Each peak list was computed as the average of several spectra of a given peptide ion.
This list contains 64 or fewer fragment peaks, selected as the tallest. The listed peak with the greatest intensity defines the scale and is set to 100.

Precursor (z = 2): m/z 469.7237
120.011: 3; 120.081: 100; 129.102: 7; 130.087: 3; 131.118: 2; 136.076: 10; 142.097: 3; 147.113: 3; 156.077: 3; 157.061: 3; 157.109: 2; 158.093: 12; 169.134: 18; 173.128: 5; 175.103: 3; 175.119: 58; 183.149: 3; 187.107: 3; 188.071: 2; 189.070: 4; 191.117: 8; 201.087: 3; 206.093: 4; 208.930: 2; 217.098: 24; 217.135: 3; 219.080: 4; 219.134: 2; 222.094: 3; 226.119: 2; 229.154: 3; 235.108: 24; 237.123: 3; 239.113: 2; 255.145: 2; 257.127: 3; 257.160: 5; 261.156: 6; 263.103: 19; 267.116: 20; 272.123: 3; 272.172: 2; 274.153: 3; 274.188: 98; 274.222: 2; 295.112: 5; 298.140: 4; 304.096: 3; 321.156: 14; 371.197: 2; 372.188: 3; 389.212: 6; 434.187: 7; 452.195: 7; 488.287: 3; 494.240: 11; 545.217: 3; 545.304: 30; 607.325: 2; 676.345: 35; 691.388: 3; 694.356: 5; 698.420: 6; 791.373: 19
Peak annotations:
mz,ion
120.081,imm F
157.109,y1-H2O
158.093,y1-NH3
175.119,y1
189.070,internal-MG
235.108,a2
257.160,y2-NH3
263.103,b2
272.123,internal-GVD
274.188,y2
304.096,internal-DMG
371.197,internal-GVDV
372.188,y3-NH3
389.212,y3
488.287,y4
545.304,y5
676.345,y6
791.373,y7
Possible peptides:
1. FDMGVDVR - 99%
Modified residues: none; Molecular formula: C40H63N11O13S; Monoisotopic mass: 937.4328 Da; Matched intensity: 64%; Stretches of unproven order: none

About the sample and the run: Sample organism: Escherichia coli. Tandem mass spectra were obtained by HCD.